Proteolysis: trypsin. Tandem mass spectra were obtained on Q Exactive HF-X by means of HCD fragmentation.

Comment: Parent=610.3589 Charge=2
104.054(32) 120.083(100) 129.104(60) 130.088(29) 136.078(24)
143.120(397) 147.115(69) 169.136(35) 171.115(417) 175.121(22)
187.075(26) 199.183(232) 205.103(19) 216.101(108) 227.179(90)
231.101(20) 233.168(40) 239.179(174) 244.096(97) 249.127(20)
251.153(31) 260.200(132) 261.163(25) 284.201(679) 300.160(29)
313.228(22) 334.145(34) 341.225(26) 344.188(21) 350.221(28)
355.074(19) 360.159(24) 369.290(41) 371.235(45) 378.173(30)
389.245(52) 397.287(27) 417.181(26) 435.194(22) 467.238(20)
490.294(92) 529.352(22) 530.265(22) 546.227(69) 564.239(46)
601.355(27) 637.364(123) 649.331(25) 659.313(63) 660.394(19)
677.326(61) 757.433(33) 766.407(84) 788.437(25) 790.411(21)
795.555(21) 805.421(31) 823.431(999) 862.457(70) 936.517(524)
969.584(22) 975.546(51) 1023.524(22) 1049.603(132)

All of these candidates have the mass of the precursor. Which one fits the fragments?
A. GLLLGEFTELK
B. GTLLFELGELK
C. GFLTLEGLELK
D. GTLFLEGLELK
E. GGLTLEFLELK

A = GLLLGEFTELK. Match counts for b and y ions: 12 for A, 3 for B, 3 for C, 3 for D and 3 for E.

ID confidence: 0.99
Annotation: 120.083 (immonium F); 129.104 (y1-H2O+); 130.088 (y1-NH3+); 143.120 (a2+); 147.115 (y1+); 171.115 (b2+); 187.075 (int(GE)); 199.183 (int(LL-CO)); 227.179 (int(LL)); 231.101 (int(TE)); 249.127 (int(FT)); 260.200 (y2+); 284.201 (b3+); 300.160 (int(LGE)); 334.145 (int(GEF)); 344.188 (int(TEL)); 360.159 (int(EFT-H2O)); 369.290 (a4+); 371.235 (y3-H2O+); 378.173 (int(EFT)); 389.245 (y3+); 397.287 (b4+); 435.194 (int(GEFT)); 490.294 (y4+); 601.355 (parent-H2O++); 637.364 (y5+); 766.407 (y6+); 805.421 (y7-H2O+); 823.431 (y7+); 936.517 (y8+); 1049.603 (y9+)